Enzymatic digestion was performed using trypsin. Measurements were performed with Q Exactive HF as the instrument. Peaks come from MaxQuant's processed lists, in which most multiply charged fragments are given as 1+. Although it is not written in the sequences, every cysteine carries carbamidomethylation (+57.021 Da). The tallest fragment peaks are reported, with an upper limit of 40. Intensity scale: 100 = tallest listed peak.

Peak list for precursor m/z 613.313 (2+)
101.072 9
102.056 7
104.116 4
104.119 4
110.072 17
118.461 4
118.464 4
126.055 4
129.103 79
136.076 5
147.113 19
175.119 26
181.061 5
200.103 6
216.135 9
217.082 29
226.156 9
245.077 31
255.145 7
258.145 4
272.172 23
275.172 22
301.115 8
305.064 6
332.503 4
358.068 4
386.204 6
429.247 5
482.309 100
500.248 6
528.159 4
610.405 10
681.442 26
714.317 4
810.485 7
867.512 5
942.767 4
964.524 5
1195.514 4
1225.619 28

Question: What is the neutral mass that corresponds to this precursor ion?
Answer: Evaluating 2 × (m/z − 1.00728) gives 1224.611 Da.

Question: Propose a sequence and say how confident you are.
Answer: DENGEAKPLPR
Est. probability: 99%

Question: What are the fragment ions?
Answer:
482.31: y4
245.08: b2
217.08: a2
1225.62: prec
681.44: y6
175.12: y1
272.17: y2
610.41: y5
226.16: KP internal
301.12: ENG internal
810.49: y7
255.15: y2-NH3
102.06: E immonium
386.20: GEAK internal
964.52: y9-NH3
867.51: y8
528.16: b5-NH3